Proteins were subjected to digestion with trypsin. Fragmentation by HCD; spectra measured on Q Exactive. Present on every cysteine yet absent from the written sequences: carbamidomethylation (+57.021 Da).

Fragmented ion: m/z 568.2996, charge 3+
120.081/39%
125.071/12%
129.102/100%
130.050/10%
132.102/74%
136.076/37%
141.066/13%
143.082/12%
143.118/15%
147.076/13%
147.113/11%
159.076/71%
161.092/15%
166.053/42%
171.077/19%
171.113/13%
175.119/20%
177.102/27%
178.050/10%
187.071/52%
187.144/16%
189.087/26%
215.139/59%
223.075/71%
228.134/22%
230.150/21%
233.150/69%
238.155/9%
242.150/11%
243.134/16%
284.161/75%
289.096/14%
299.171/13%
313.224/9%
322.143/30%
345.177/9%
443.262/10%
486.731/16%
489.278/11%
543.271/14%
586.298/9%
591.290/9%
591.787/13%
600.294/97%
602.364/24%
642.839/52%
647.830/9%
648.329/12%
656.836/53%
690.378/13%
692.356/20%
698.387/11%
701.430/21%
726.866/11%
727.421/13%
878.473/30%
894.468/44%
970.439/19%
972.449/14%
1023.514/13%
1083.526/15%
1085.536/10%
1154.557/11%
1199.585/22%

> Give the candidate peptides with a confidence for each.
* TKDSFGHAQLGGLASTL: 99%

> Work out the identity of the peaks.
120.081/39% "imm(F)"
125.071/12% "?"
129.102/100% "?"
130.050/10% "?"
132.102/74% "y1"
136.076/37% "?"
141.066/13% "?"
143.082/12% "?"
143.118/15% "?"
147.076/13% "?"
147.113/11% "?"
159.076/71% "?"
161.092/15% "?"
166.053/42% "?"
171.077/19% "?"
171.113/13% "?"
175.119/20% "?"
177.102/27% "?"
178.050/10% "?"
187.071/52% "?"
187.144/16% "?"
189.087/26% "?"
215.139/59% "y2-H2O"
223.075/71% "?"
228.134/22% "int(LGG)"
230.150/21% "b2"
233.150/69% "y2"
238.155/9% "?"
242.150/11% "int(GLA)"
243.134/16% "?"
284.161/75% "?"
289.096/14% "?"
299.171/13% "int(QLG)"
313.224/9% "?"
322.143/30% "?"
345.177/9% "b3"
443.262/10% "?"
486.731/16% "b9^2"
489.278/11% "?"
543.271/14% "b10^2"
586.298/9% "?"
591.290/9% "b12-H2O^2"
591.787/13% "b12-NH3^2"
600.294/97% "b12^2"
602.364/24% "?"
642.839/52% "?"
647.830/9% "b13-H2O^2"
648.329/12% "b13-NH3^2"
656.836/53% "b13^2"
690.378/13% "?"
692.356/20% "b14^2"
698.387/11% "?"
701.430/21% "?"
726.866/11% "b15-H2O^2"
727.421/13% "?"
878.473/30% "?"
894.468/44% "?"
970.439/19% "?"
972.449/14% "b9"
1023.514/13% "?"
1083.526/15% "?"
1085.536/10% "b10"
1154.557/11% "?"
1199.585/22% "b12"

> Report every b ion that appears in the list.
b2, b3, b9, b10, b12, b13 and b14.

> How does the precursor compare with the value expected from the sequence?
The theoretical value, m/z 568.2968, yields a relative error of +4.9 ppm.